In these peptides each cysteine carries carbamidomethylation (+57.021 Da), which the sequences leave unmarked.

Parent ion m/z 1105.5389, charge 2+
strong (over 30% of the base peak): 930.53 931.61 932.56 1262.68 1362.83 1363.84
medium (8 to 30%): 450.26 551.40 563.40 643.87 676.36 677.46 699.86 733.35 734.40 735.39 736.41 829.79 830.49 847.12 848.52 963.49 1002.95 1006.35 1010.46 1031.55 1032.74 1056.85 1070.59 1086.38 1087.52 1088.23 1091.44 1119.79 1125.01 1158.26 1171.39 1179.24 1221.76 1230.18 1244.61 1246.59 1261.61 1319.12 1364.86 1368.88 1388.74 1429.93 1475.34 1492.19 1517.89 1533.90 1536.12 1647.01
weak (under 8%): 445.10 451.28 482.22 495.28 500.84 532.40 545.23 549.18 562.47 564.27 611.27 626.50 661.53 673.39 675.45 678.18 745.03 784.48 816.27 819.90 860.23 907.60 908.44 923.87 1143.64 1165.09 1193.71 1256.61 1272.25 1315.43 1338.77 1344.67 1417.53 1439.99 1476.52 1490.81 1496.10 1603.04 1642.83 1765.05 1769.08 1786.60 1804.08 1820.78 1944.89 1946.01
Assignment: (+43.01)-MEFLLGNPFSTPVGQCLEK
ID confidence: 75%
Competing matches: n/a
Measured neutral mass: 2209.063 Da
Marked peaks: y8 = 930.53, y12 = 1362.83, y12 isotope = 1363.84, y8 isotope = 931.61, b11-H2O = 1262.68, y14 or b14 = 1533.90, y9 = 1031.55, y6 or b6 = 734.40, y15 = 1647.01, b7-H2O = 830.49, b7 = 848.52, y9 isotope = 1032.74, y12-H2O = 1344.67, y4-NH3 = 532.40, y4 = 549.18

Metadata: The study's record names Homo sapiens and Mus musculus. Conditions of this sample: method: CID, ion trap MS/MS peak list (MaxQuant). The proteins were cleaved with trypsin. Fragment m/z values are accurate only to about 0.5.